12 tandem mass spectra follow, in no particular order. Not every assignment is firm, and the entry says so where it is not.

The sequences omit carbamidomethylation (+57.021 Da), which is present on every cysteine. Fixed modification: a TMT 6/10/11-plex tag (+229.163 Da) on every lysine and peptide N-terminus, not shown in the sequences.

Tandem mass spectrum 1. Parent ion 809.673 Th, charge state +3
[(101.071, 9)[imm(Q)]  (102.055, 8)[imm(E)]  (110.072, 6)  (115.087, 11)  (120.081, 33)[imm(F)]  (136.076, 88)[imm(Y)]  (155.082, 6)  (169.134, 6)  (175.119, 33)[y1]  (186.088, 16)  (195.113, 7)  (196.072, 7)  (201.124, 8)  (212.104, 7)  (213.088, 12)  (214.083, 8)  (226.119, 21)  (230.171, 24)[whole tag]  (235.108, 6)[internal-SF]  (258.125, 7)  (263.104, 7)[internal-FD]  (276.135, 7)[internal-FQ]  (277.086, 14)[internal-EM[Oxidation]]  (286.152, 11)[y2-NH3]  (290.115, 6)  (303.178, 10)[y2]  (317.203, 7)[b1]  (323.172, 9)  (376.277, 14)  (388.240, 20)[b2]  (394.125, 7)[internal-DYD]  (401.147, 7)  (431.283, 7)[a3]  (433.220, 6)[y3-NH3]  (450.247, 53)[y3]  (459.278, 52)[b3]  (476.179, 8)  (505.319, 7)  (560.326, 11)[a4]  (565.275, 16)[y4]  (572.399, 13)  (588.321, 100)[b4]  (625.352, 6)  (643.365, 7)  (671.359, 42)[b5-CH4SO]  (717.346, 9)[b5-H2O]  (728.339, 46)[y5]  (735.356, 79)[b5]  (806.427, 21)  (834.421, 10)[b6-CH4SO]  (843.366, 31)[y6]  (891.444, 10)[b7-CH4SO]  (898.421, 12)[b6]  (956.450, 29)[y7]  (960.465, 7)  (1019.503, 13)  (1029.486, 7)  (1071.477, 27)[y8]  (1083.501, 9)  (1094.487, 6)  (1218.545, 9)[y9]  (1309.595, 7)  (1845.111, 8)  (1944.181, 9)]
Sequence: SAAEM[Oxidation]YGS[Phospho]SFDLDYDFQR (55%); else SAAEM[Oxidation]YGSS[Phospho]FDLDYDFQR (40%)
The peaks do not settle the modification site.
Protein: Isoform C1 of Heterogeneous nuclear ribonucleoproteins C1/C2 (HNRNPC, P07910-2)
Species: Homo sapiens

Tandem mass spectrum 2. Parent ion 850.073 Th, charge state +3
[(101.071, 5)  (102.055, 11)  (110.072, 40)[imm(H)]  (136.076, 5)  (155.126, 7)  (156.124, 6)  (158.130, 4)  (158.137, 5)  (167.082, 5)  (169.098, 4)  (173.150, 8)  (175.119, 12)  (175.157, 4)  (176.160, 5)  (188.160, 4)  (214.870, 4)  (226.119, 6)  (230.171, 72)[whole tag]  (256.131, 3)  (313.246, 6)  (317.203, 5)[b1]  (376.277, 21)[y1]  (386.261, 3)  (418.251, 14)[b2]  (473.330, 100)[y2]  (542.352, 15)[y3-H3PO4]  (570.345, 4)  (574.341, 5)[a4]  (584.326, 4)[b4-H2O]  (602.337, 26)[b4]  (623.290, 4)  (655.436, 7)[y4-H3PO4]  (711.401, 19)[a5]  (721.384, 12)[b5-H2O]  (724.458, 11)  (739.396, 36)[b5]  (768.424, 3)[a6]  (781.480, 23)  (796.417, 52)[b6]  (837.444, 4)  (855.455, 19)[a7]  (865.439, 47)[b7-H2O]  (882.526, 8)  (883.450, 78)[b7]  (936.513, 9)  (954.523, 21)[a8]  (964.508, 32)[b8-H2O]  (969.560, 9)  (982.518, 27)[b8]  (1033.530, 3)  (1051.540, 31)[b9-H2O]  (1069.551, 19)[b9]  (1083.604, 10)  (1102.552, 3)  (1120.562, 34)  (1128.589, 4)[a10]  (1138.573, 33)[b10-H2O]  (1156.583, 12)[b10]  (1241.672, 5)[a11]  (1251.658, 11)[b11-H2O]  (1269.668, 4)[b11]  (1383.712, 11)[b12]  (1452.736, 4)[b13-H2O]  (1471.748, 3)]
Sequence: STPSHGSVSSLNSTGS[Phospho]LS[Phospho]PK (40%); else STPSHGSVSSLNS[Phospho]TGSLS[Phospho]PK (30%); else STPSHGSVSSLNST[Phospho]GSLS[Phospho]PK (30%)
The peaks do not settle the modification site.
Protein: Epidermal growth factor receptor substrate 15-like 1 (EPS15L1, Q9UBC2)
Species: Homo sapiens

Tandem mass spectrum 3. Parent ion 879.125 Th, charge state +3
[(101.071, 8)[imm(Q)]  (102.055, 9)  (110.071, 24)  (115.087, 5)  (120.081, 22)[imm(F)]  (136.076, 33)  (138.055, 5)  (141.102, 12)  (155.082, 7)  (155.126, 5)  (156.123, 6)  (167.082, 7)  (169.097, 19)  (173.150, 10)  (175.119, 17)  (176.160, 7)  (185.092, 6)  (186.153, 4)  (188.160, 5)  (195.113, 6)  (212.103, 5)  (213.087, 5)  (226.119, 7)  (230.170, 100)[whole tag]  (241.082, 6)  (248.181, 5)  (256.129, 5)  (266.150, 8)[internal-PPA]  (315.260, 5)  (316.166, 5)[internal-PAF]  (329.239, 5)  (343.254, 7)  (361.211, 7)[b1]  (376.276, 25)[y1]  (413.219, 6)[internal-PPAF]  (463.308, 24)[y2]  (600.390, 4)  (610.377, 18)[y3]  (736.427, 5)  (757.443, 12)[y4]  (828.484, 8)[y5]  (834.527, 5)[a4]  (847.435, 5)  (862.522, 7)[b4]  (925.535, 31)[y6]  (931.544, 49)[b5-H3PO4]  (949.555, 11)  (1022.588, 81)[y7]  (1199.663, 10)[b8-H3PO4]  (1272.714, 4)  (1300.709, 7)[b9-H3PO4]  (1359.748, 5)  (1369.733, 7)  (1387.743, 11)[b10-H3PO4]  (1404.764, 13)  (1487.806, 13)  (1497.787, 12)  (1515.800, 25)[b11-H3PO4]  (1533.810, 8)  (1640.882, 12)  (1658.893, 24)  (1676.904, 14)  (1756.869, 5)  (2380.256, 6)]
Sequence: MGSKS[Phospho]PGNTSQPPAFFSK (40%); else MGSKSPGNT[Phospho]SQPPAFFSK (30%); else MGSKSPGNTS[Phospho]QPPAFFSK (30%)
The peaks do not settle the modification site.
Protein: Nuclear receptor corepressor 2 (NCOR2, Q9Y618)
Species: Homo sapiens

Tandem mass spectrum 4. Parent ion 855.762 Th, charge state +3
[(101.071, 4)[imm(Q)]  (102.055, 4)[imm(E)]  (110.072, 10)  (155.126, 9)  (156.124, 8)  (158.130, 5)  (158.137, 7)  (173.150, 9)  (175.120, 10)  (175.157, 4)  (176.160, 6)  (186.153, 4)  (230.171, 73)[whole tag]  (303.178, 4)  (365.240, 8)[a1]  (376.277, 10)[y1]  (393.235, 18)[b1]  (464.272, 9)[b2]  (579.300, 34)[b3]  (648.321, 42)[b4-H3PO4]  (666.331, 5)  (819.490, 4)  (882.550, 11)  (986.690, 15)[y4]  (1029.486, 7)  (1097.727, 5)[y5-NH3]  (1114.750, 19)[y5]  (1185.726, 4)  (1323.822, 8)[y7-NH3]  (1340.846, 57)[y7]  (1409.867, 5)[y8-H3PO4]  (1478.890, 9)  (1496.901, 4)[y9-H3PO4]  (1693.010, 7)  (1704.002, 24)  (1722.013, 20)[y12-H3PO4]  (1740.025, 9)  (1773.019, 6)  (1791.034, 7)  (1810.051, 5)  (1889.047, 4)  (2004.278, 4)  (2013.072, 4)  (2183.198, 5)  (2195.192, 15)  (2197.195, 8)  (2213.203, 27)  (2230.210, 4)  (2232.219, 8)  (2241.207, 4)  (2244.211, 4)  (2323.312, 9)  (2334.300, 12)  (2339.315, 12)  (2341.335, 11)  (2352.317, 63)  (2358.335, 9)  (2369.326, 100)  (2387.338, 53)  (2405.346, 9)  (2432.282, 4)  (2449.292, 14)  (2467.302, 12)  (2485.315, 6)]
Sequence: YADS[Phospho]PGASS[Phospho]PEQPKRK (90%); else YADS[Phospho]PGAS[Phospho]SPEQPKRK (5%)
The peaks do not settle the modification site.
Modifications: phosphorylation on S4 and phosphorylation on S9
Elemental formula: C97[13C]12H178N25[15N]3O38P2
Protein: ETS-related transcription factor Elf-1 (ELF1, P32519)
Species: Homo sapiens

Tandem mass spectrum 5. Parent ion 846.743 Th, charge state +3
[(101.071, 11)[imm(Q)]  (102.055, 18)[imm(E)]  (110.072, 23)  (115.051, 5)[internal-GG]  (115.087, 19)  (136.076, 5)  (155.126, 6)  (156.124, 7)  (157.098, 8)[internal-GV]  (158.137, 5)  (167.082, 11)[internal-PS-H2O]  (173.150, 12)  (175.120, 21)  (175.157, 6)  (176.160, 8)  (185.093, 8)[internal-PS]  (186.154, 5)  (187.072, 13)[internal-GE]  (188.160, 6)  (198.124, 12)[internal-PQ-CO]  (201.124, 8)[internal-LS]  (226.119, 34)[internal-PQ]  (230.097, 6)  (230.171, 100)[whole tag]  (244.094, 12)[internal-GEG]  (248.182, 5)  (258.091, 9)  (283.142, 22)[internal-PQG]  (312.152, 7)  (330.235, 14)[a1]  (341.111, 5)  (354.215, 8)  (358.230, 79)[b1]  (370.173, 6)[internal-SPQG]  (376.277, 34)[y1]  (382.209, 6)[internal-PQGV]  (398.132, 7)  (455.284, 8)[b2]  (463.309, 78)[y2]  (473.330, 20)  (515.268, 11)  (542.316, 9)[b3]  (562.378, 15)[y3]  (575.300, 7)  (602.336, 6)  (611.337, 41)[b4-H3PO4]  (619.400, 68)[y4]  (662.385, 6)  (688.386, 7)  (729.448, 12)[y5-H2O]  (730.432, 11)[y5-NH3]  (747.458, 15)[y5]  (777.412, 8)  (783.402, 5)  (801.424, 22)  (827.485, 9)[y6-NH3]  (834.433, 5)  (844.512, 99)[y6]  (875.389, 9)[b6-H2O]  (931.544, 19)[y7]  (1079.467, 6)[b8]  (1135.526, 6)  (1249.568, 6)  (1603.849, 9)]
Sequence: QPSS[Phospho]PSGEGDGGELSPQGVSK (98%)
Modifications: phosphorylation on S4
Elemental formula: C97[13C]8H171N26[15N]2O42P
Protein: Raftlin (RFTN1, Q14699)
Species: Homo sapiens

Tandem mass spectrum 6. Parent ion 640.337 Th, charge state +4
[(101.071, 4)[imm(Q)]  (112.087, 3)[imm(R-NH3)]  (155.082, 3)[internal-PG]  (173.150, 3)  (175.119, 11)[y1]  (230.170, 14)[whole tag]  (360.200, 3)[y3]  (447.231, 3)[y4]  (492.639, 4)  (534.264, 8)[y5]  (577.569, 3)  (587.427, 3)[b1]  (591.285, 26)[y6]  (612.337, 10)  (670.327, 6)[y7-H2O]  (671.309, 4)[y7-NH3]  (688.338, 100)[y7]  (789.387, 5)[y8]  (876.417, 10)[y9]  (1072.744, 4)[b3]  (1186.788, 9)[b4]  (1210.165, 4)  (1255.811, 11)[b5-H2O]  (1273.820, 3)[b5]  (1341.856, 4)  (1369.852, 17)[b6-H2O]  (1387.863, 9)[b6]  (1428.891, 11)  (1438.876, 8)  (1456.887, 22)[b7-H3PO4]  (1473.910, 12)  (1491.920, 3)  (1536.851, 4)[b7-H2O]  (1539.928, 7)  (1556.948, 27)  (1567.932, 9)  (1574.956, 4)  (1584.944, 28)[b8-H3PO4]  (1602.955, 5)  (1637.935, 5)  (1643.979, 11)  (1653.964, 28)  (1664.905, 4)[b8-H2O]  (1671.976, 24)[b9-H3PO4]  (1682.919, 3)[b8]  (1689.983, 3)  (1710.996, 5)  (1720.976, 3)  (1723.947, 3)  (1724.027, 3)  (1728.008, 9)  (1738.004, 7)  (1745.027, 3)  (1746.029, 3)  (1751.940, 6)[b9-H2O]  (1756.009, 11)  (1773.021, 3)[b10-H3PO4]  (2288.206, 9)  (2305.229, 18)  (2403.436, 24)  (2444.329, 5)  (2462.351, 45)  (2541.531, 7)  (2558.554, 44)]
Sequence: KKQNSNS[Phospho]QSTPGSSGQR (80%); else KKQNS[Phospho]NSQSTPGSSGQR (15%)
The peaks do not settle the modification site.

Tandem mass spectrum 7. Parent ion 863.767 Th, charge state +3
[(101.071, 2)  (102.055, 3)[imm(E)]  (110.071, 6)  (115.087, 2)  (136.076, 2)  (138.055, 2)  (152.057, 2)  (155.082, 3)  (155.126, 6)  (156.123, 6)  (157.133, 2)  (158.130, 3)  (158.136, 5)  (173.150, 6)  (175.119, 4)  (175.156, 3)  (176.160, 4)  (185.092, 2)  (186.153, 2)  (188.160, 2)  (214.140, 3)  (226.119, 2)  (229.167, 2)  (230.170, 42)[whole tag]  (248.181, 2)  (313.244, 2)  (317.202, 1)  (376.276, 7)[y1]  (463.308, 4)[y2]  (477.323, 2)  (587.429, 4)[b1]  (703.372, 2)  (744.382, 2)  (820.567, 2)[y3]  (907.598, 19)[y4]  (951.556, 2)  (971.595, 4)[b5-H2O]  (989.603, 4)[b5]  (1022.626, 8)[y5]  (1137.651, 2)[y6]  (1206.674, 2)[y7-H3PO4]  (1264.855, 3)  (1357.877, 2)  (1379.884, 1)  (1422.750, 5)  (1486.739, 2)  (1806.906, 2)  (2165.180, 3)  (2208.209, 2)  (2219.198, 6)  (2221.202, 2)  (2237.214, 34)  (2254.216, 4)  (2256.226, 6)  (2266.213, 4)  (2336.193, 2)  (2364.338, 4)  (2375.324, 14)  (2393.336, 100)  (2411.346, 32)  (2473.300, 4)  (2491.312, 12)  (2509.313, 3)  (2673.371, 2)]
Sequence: KSLSDS[Phospho]ES[Phospho]DDSKSK (30%); else KS[Phospho]LSDSES[Phospho]DDSKSK (25%); else KSLS[Phospho]DSES[Phospho]DDSKSK (25%); else KS[Phospho]LSDS[Phospho]ESDDSKSK (5%)
The peaks do not settle the modification site.
Protein: Chromobox protein homolog 3 (CBX3, Q13185)
Species: Homo sapiens

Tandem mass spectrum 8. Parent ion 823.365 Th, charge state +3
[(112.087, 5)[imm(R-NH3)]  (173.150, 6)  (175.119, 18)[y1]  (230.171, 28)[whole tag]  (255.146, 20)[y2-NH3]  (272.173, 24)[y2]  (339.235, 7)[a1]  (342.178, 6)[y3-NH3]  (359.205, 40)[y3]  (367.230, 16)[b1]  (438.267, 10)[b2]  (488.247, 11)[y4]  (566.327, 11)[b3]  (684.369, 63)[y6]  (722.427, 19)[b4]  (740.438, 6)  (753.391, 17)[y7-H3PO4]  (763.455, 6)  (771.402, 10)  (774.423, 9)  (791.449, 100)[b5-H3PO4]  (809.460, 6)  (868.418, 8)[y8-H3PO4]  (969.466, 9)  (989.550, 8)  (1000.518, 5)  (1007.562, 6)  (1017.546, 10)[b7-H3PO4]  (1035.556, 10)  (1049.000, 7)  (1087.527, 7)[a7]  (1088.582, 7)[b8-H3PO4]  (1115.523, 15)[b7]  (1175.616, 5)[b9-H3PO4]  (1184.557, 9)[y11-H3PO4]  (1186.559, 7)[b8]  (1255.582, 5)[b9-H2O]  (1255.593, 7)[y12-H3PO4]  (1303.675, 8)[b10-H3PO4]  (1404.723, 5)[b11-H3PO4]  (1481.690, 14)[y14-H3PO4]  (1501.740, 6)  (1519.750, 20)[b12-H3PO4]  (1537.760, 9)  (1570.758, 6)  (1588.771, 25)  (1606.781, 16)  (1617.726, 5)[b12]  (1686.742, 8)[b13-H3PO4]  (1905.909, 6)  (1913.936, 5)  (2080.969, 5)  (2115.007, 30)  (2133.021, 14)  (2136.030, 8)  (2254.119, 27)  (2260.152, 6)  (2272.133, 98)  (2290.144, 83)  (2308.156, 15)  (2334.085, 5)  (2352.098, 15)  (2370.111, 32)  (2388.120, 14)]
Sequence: HAQRS[Phospho]PEASQTDS[Phospho]PVESPR (99%)
Modifications: phosphorylation on S5 and phosphorylation on S13
Elemental formula: C92[13C]4H157N30[15N]O41P2
Protein: Tight junction protein ZO-3 (TJP3, O95049)
Species: Homo sapiens

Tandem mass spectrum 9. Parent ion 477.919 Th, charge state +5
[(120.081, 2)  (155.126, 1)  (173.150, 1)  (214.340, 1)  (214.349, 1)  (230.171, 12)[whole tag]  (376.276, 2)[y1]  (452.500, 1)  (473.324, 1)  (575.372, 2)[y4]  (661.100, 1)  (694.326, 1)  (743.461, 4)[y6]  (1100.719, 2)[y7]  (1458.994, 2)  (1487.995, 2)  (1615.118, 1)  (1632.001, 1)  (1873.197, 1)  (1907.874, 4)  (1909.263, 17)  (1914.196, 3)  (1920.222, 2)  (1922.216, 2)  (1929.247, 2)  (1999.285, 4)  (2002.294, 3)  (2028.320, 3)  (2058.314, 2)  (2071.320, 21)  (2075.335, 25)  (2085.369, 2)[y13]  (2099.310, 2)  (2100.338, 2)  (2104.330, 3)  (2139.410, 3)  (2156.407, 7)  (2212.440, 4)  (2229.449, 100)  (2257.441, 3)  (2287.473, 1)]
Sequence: AGAAKAKKPAGAAK (90%)
Modifications: only the fixed ones
Elemental formula: C94[13C]20H198N23[15N]5O25
Protein: Histone H1.4 (H1-4, P10412)
Species: Homo sapiens

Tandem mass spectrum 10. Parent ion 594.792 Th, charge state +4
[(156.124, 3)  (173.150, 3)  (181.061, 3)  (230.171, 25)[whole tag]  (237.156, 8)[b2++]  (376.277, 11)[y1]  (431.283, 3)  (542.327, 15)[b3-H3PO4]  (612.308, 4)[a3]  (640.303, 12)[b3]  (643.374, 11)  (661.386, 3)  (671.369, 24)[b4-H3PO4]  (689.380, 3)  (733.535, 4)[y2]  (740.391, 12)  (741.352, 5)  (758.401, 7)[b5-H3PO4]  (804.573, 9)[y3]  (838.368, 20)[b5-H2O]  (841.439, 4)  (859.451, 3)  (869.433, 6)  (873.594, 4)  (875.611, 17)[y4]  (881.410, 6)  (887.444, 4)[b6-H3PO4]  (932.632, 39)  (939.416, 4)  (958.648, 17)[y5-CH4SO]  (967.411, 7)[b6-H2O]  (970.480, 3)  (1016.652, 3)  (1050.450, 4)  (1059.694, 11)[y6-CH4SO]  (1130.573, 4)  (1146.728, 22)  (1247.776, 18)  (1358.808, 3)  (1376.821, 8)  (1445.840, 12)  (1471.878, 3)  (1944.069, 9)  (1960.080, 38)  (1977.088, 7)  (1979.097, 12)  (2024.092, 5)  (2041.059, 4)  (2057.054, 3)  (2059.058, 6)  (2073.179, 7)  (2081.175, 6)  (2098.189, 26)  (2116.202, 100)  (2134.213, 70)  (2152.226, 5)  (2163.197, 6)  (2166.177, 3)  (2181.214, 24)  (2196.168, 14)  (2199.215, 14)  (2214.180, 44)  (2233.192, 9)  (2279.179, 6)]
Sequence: SRS[Phospho]ESETS[Phospho]TM[Oxidation]AAKK (35%); else SRS[Phospho]ESET[Phospho]STM[Oxidation]AAKK (20%); else SRSES[Phospho]ETS[Phospho]TM[Oxidation]AAKK (10%); else SRS[Phospho]ESETST[Phospho]M[Oxidation]AAKK (10%)
The peaks do not settle the modification site.

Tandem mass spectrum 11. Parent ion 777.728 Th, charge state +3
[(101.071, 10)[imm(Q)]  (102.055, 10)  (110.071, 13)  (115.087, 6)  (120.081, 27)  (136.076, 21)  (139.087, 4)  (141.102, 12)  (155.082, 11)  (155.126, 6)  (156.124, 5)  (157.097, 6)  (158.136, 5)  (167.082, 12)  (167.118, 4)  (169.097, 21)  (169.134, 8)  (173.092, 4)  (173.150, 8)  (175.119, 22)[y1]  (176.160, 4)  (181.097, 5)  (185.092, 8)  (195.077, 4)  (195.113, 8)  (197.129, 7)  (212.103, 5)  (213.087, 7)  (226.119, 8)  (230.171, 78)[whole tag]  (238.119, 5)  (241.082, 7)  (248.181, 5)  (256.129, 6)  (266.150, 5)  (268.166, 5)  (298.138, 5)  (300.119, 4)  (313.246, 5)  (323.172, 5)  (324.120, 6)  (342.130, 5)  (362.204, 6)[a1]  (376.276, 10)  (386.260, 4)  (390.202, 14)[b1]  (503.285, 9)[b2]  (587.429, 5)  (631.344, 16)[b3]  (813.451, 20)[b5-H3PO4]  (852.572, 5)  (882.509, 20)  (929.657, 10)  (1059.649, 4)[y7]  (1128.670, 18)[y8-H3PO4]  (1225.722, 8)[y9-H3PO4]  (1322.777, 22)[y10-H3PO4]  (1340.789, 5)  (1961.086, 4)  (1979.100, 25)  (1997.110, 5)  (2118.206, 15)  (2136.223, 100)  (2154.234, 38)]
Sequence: CLQLS[Phospho]PPS[Phospho]QSKLAQR (90%); else CLQLS[Phospho]PPSQS[Phospho]KLAQR (5%)
The peaks do not settle the modification site.
Modifications: phosphorylation on S5 and phosphorylation on S8
Elemental formula: C88[13C]8H167N25[15N]2O33P2S
Protein: MAP kinase-interacting serine/threonine-protein kinase 2 (MKNK2, Q9HBH9)
Species: Homo sapiens

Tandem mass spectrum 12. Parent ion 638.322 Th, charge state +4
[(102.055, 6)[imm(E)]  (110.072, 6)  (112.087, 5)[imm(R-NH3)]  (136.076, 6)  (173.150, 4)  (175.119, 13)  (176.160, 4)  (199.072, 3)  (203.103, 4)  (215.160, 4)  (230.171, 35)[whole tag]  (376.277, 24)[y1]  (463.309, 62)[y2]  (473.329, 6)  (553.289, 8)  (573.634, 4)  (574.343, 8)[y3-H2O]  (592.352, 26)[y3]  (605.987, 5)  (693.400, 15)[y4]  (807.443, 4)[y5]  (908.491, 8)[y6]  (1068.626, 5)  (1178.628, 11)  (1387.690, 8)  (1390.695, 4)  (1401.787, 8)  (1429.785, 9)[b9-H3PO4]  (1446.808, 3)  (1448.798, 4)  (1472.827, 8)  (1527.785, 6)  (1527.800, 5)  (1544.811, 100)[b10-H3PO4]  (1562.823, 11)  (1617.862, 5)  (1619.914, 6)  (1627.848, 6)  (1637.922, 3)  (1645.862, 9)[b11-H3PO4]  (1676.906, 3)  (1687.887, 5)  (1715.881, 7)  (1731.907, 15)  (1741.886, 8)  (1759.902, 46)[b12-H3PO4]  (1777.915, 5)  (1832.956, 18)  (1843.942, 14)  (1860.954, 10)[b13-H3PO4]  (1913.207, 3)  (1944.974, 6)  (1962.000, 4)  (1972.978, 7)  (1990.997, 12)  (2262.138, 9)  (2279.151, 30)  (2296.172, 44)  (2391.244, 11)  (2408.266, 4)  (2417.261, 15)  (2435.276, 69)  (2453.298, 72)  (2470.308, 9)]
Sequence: S[Phospho]GSREKQSEDTNTESK (40%); else SGSREKQS[Phospho]EDTNTESK (30%); else SGS[Phospho]REKQSEDTNTESK (15%)
The peaks do not settle the modification site.
Protein: Luc7-like protein 3 (LUC7L3, O95232)
Species: Homo sapiens

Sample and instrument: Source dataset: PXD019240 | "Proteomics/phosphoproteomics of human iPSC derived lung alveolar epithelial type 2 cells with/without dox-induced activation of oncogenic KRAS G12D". This sample is of Homo sapiens origin. Proteins were subjected to digestion with trypsin. The measurements were made on Q Exactive HF-X. Multiply charged fragments may be listed at their singly charged m/z, since the data were charge-deconvoluted.